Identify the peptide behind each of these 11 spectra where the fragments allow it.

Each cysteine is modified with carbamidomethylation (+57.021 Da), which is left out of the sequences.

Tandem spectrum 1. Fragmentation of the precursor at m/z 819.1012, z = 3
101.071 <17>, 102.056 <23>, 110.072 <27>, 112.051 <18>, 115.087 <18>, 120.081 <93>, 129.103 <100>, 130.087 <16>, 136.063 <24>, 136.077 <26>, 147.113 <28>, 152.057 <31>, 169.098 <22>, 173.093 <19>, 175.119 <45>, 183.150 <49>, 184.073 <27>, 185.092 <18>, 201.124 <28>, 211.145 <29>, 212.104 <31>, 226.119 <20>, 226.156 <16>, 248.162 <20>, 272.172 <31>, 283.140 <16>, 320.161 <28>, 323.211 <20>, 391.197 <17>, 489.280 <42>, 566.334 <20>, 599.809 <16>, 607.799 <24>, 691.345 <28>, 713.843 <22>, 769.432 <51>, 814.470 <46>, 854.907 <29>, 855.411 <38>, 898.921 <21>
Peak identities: 147.113 -> y1+ +K, 248.162 -> y2+ +T, 814.470 -> y8+, 173.093 -> b2+ +TA, 320.161 -> b3+ +F, 391.197 -> b4+ +A, 129.103 -> y1-H2O+, 130.087 -> y1-NH3+, 323.211 -> internal-PPK, 120.081 -> imm. F
Proposed sequence: TAFAVFTPPKS(+79.97)PTTLPPSSVVTK selected as M+2 - very weak; TAFAVFTPPKSPTT(+79.97)LPPSSVVTK selected as M+2 - very weak; TAFAVFT(+79.97)PPKSPTTLPPSSVVTK selected as M+2 - very weak; TAFAVFTPPKSPT(+79.97)TLPPSSVVTK selected as M+2 - very weak

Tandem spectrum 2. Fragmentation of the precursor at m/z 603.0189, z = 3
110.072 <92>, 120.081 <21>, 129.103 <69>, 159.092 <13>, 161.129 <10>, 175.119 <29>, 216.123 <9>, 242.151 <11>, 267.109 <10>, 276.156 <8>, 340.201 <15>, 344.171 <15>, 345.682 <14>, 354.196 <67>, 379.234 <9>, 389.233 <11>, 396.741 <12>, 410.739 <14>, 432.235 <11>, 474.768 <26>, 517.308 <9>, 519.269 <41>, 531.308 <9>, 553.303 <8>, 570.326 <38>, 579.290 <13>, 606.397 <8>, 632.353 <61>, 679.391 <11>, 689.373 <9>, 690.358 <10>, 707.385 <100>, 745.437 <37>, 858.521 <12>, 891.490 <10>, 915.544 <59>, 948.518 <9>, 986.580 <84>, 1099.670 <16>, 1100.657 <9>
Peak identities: 175.119 -> y1+ +R, 432.235 -> y3+ +AW, 519.269 -> y4+ +S, 632.353 -> y5+ +L, 745.437 -> y6+ +I, 858.521 -> y7+ +L, 915.544 -> y8+ +G, 986.580 -> y9+ +A, 1099.670 -> y10+ +I, 570.326 -> b6+, 707.385 -> b7+ +H, 354.196 -> b7++, 410.739 -> b8++ +I, 474.768 -> b10++ +AG, 531.308 -> b11++ +L, 344.171 -> y2-NH3+, 553.303 -> b6-NH3+, 689.373 -> b7-H2O+, 690.358 -> b7-NH3+, 345.682 -> b7-NH3++, 679.391 -> b14-NH3++, 242.151 -> internal-IAG, 267.109 -> internal-EH, 110.072 -> imm. H, 159.092 -> imm. W
Proposed sequence: KGVGVEHIAGLILSAWR selected as M+1 - very strong
Theoretical neutral mass: 1805.0312 Da
Order not shown by the fragments: K1-E6, A15-W16

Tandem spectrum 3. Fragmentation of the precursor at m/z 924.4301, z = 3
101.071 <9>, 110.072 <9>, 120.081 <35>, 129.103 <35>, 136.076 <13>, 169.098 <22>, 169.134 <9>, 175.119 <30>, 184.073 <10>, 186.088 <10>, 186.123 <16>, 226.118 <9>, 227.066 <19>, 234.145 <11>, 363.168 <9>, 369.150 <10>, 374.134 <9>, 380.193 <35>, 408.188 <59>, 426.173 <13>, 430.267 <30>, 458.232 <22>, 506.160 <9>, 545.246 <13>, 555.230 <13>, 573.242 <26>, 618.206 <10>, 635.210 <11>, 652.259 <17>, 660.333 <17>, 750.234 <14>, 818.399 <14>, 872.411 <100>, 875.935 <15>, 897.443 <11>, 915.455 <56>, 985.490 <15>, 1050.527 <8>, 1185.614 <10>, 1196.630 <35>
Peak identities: 175.119 -> y1+ +R, 818.399 -> y8+, 915.455 -> y9+ +P, 458.232 -> y9++, 1196.630 -> y12+ +PAL, 1050.527 -> y21++, 186.088 -> b3+ +GGA, 897.443 -> y9-H2O+, 369.150 -> b6-H3PO4+, 426.173 -> b7-H3PO4+, 573.242 -> b8-H3PO4+, 363.168 -> internal-QFS, 101.071 -> imm. Q, 120.081 -> imm. F
Proposed sequence: GGAS(+79.97)GGGFPAMGQFSGKPALPPGTTSAER selected as M+1 - strong; GGASGGGFPAMGQFS(+79.97)GKPALPPGTTSAER selected as M+1 - very weak
Theoretical neutral mass: 2769.2582 Da
Order not shown by the fragments: G1-A3, S4-F8, P9-K17, P18-L20, P22-E28

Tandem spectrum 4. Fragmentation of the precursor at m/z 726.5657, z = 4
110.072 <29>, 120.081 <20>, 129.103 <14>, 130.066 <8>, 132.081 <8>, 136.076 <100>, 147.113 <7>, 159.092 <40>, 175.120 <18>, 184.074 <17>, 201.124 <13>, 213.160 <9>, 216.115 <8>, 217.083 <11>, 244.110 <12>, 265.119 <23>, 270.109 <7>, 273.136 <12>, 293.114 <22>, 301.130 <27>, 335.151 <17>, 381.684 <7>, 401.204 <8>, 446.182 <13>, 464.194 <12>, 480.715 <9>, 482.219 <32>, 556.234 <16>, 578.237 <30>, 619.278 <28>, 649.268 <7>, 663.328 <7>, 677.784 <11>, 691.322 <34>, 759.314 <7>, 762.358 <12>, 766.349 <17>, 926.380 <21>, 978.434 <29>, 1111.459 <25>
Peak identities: 175.120 -> y1+ +R, 335.151 -> y2+ +C, 482.219 -> y3+ +F, 619.278 -> y4+ +H, 766.349 -> y5+ +F, 926.380 -> y6+ +C, 1111.459 -> y8+ +GQ, 556.234 -> y8++, 649.268 -> y9++ +W, 677.784 -> y10++ +G, 759.314 -> y11++ +Y, 301.130 -> b2+ +HY, 464.194 -> b3+ +Y, 578.237 -> b4+ +N, 691.322 -> b5+ +L, 762.358 -> b6+ +A, 381.684 -> b6++, 978.434 -> b8+ +TD, 446.182 -> b3-H2O+, 480.715 -> b8-H2O++, 273.136 -> a2+, 663.328 -> a5+, 216.115 -> internal-GW-CO, 217.083 -> internal-TD, 244.110 -> internal-GW, 265.119 -> internal-YE-CO, 293.114 -> internal-YE, 401.204 -> internal-LATD, 110.072 -> imm. H, 120.081 -> imm. F, 136.076 -> imm. Y, 159.092 -> imm. W
Proposed sequence: HYYNLATDIYEYGWGQCFHFCR selected as M+3 - very strong
Theoretical neutral mass: 2899.2271 Da
Order not shown by the fragments: H1-Y2, T7-D8, I9-E11, G15-Q16

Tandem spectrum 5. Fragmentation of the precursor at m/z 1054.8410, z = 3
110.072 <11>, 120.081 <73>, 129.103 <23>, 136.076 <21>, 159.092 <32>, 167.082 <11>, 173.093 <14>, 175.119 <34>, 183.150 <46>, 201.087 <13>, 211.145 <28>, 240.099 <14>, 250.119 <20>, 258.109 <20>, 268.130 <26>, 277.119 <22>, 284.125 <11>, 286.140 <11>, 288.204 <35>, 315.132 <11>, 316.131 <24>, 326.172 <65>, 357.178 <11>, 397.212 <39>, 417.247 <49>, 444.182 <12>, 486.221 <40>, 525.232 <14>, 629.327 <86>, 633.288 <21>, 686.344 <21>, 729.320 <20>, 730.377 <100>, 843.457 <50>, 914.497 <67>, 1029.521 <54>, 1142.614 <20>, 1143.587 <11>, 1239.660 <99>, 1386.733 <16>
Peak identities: 175.119 -> y1+ +R, 288.204 -> y2+ +L, 417.247 -> y3+ +E, 629.327 -> y5+ +PD, 730.377 -> y6+ +T, 843.457 -> y7+ +I, 914.497 -> y8+ +A, 1029.521 -> y9+ +D, 1142.614 -> y10+ +L, 1239.660 -> y11+ +P, 1386.733 -> y12+ +F, 316.131 -> b2+ +WE, 444.182 -> b3+ +Q, 729.320 -> b6+ +EGV, 357.178 -> y6-NH3++, 173.093 -> internal-TA, 183.150 -> internal-PL-CO, 201.087 -> internal-AE, 211.145 -> internal-PL, 240.099 -> internal-EQ-H2O, 258.109 -> internal-EQ, 268.130 -> internal-EGV-H2O, 277.119 -> internal-FE, 284.125 -> internal-DAP, 286.140 -> internal-EGV, 315.132 -> internal-QEG, 326.172 -> internal-PLD, 397.212 -> internal-PLDA, 486.221 -> internal-PSTAE, 633.288 -> internal-PSTAEF, 120.081 -> imm. F, 159.092 -> imm. W
Proposed sequence: WEQEGVFEVDAPSTAEFPLDAITPDELR selected as M+1 - very strong
Theoretical neutral mass: 3160.4877 Da
Order not shown by the fragments: W1-E2, E4-V6, F7-E16, P24-D25

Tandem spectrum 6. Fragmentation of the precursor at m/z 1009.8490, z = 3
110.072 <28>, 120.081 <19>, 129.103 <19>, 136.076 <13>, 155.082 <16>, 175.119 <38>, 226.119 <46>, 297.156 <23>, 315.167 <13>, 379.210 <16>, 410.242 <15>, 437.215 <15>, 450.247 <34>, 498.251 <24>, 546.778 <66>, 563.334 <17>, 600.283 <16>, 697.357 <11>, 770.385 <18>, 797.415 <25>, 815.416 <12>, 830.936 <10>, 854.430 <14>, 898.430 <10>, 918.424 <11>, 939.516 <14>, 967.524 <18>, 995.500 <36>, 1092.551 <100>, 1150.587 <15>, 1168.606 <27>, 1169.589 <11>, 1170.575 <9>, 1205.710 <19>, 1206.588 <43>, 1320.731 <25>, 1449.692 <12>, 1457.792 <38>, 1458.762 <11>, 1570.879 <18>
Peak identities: 175.119 -> y1+ +R, 437.215 -> y3+ +FD, 600.283 -> y4+ +Y, 770.385 -> y6+ +GL, 898.430 -> y7+ +Q, 995.500 -> y8+ +P, 498.251 -> y8++, 1092.551 -> y9+ +P, 546.778 -> y9++, 1206.588 -> y10+ +N, 1449.692 -> y13+ +GSV, 797.415 -> b7+, 854.430 -> b8+ +G, 967.524 -> b9+ +I, 1168.606 -> b12+ +GGS, 697.357 -> b15++ +PGA, 1150.587 -> b12-H2O+, 155.082 -> internal-PG, 226.119 -> internal-PQ, 297.156 -> internal-PGAA, 315.167 -> internal-IGGS, 410.242 -> internal-PGAAL, 120.081 -> imm. F, 136.076 -> imm. Y
Proposed sequence: TIRPDVDGIGGSPGAALGSVNPPQGLYFDR selected as M+1 - strong
Theoretical neutral mass: 3025.5257 Da
Order not shown by the fragments: T1-D7, G10-S12, P13-A15, A16-L17, G18-V20, G25-L26, F28-D29

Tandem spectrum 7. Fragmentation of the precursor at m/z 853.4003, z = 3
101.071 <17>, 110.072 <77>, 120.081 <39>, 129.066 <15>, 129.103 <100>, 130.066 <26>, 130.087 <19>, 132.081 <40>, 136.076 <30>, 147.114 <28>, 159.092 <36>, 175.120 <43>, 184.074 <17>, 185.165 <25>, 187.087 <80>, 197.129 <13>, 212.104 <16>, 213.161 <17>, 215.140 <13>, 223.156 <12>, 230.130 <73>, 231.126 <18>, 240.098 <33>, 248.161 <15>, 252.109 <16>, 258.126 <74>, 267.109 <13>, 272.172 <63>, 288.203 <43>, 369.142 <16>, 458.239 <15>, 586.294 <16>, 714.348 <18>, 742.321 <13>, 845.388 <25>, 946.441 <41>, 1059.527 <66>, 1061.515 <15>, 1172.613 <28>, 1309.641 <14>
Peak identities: 175.120 -> y1+ +R, 272.172 -> y2+ +P, 458.239 -> y4+ +GE, 586.294 -> y5+ +Q, 714.348 -> y6+ +Q, 845.388 -> y7+ +M, 946.441 -> y8+ +T, 1059.527 -> y9+ +L, 1172.613 -> y10+ +I, 258.126 -> b2+ +AW, 230.130 -> a2+, 197.129 -> internal-LT-H2O, 215.140 -> internal-LT, 267.109 -> internal-EH, 101.071 -> imm. Q, 110.072 -> imm. H, 159.092 -> imm. W
Proposed sequence: AWEQELTTCEHILTMQQGEPR selected as M+1 - very strong
Theoretical neutral mass: 2556.1737 Da
Order not shown by the fragments: A1-W2, E3-H11, G18-E19

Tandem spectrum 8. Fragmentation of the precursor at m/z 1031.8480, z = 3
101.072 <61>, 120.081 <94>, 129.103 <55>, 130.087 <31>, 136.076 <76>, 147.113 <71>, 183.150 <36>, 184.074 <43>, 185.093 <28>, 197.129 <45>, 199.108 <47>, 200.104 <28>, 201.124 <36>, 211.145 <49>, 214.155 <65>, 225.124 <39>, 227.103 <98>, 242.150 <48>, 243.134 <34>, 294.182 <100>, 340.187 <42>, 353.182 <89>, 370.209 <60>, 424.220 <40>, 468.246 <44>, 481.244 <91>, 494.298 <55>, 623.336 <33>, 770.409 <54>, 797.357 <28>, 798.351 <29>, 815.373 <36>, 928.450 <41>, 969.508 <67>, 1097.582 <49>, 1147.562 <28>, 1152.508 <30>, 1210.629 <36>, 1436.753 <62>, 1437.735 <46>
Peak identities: 147.113 -> y1+ +K, 294.182 -> y2+ +F, 494.298 -> y4+ +SI, 623.336 -> y5+ +E, 770.409 -> y6+ +F, 969.508 -> y8+ +AQ, 1436.753 -> y12+, 242.150 -> b2+ +QL, 370.209 -> b3+ +Q, 815.373 -> b8+, 928.450 -> b9+ +L, 129.103 -> y1-H2O+, 130.087 -> y1-NH3+, 225.124 -> b2-NH3+, 353.182 -> b3-NH3+, 424.220 -> b4-NH3+, 481.244 -> b5-NH3+, 797.357 -> b8-H2O+, 798.351 -> b8-NH3+, 101.072 -> a1+, 214.155 -> a2+, 185.093 -> internal-SP, 199.108 -> internal-PE-CO, 200.104 -> internal-QA, 201.124 -> internal-SI, 227.103 -> internal-PE, 243.134 -> internal-IE, 340.187 -> internal-PEL, 468.246 -> internal-PELQ, 120.081 -> imm. F
Proposed sequence: QLQAGMADLLGDIENSPELQAQFESIFK selected as M+1 - strong
Theoretical neutral mass: 3091.5172 Da
Order not shown by the fragments: Q1-L2, A4-D8, L10-S16, P17-Q20, A21-Q22, S25-I26

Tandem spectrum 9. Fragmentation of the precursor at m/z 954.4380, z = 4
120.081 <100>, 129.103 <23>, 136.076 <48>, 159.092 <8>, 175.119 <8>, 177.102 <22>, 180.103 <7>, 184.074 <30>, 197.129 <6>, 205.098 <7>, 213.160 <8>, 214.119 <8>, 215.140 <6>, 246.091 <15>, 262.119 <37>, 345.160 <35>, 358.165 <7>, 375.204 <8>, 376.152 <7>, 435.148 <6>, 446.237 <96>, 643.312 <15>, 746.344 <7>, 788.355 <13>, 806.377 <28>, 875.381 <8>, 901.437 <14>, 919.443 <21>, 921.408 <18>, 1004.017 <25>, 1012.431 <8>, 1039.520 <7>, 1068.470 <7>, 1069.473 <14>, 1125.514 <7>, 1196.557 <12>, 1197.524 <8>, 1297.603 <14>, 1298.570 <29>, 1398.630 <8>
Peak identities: 643.312 -> y6+, 921.408 -> y8+ +DY, 1068.470 -> y9+ +F, 1197.524 -> y10+ +E, 1298.570 -> y11+ +T, 806.377 -> b8+, 919.443 -> b9+ +L, 129.103 -> y1-H2O+, 788.355 -> b8-H2O+, 901.437 -> b9-H2O+, 345.160 -> internal-VNM, 120.081 -> imm. F, 136.076 -> imm. Y, 1069.473 -> y9+ 13C
Proposed sequence: GDKEFAGTLVGFDDYVNMVLEDVTEFDYSGNHTK selected as M+2 - weak; GDKEFAGTLVGFDDYVN(+0.98)MVLEDVTEFDYSGNHTK selected as M+1 - very weak

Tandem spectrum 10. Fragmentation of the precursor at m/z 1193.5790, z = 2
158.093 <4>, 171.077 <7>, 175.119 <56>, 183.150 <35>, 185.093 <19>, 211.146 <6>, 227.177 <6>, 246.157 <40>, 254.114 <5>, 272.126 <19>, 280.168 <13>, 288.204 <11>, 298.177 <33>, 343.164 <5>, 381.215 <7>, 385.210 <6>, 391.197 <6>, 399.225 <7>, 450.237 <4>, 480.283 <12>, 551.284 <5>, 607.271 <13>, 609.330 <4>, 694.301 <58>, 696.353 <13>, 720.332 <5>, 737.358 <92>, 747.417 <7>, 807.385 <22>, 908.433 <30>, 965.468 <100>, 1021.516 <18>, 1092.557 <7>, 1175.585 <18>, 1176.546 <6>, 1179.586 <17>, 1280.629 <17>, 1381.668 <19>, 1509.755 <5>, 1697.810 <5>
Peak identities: 175.119 -> y1+ +R, 391.197 -> y3+ +TD, 607.271 -> y5+ +SE, 694.301 -> y6+ +S, 807.385 -> y7+ +I, 908.433 -> y8+ +T, 1021.516 -> y9+ +L, 1092.557 -> y10+ +A, 1179.586 -> y11+ +S, 1280.629 -> y12+ +T, 1381.668 -> y13+ +T, 1509.755 -> y14+ +Q, 1697.810 -> y16+ +ST, 158.093 -> y1-NH3+, 185.093 -> b2-H2O+, 272.126 -> b3-H2O+, 183.150 -> internal-PI-CO, 211.146 -> internal-PI, 280.168 -> internal-SPI-H2O, 298.177 -> internal-SPI, 385.210 -> internal-SPIS, 399.225 -> internal-TSPI
Proposed sequence: TTSPISTSTQTTSALTISSETDR selected as M+1 - very strong
Theoretical neutral mass: 2384.1555 Da
Order not shown by the fragments: T1-T7, S8-T9, S19-E20, T21-D22

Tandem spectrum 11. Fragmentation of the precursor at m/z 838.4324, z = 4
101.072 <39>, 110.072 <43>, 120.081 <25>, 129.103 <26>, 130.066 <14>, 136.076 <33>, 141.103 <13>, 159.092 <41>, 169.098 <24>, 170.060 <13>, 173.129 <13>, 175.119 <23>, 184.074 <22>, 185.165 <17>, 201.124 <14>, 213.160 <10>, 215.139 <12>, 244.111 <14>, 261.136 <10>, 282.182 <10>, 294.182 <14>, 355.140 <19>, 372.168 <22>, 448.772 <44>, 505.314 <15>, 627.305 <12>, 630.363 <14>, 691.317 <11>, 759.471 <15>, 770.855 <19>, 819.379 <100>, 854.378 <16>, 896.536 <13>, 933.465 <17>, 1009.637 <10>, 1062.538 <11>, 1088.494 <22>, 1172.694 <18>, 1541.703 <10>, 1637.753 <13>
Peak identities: 175.119 -> y1+ +R, 691.317 -> y6+, 854.378 -> y7+ +Y, 1088.494 -> y9+ +PH, 770.855 -> y14++, 1637.753 -> y15+ +P, 819.379 -> y15++, 244.111 -> b2+ +WG, 372.168 -> b3+ +Q, 355.140 -> b3-NH3+, 141.103 -> internal-PA-CO, 169.098 -> internal-PA, 282.182 -> internal-PAL, 294.182 -> internal-PPV, 101.072 -> imm. Q, 110.072 -> imm. H, 136.076 -> imm. Y, 159.092 -> imm. W
Proposed sequence: WGQPAPPVPALIAHLYPPGPSNPHYNAAMER selected as M+2 - strong
Theoretical neutral mass: 3347.6662 Da
Order not shown by the fragments: W1-G2, P4-Y16, P18-N22, P23-H24, N26-E30

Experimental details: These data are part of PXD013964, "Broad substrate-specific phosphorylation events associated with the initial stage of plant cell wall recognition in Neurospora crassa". Sample from Neurospora crassa. The digest was prepared with trypsin. Spectra from Q Exactive.